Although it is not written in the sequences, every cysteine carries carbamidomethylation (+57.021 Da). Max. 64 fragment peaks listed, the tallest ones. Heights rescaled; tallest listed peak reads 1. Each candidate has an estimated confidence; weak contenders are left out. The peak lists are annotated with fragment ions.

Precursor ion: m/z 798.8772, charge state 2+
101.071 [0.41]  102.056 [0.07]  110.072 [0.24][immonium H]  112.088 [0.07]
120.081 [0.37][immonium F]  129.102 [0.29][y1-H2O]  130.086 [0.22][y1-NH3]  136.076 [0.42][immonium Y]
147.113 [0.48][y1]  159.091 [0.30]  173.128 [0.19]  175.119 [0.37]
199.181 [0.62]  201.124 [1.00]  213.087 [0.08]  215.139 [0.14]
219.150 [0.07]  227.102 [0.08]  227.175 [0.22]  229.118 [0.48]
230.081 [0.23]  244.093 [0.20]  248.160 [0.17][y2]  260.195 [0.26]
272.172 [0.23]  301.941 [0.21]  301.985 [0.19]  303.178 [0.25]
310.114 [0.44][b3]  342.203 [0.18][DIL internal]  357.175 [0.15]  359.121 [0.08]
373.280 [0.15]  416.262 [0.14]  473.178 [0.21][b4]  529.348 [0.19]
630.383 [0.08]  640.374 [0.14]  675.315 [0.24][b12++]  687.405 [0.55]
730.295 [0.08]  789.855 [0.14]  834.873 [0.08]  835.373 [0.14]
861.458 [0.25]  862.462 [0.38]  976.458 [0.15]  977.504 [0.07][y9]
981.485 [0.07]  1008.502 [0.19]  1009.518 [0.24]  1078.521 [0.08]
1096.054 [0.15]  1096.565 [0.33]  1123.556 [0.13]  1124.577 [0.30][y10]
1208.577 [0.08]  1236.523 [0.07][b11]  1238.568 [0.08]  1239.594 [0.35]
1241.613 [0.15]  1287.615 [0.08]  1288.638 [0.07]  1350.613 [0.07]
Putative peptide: GDHYFDSVSDILTK
P(correct): 90%
Matched intensity: 26% | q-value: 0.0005

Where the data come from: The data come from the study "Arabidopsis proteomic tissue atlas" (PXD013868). Sample organism: Arabidopsis thaliana. The sample: strain: Columbia-0; genotype: wild type. Proteins were cut into peptides with trypsin. Instrument: Q Exactive HF (fragmentation by HCD).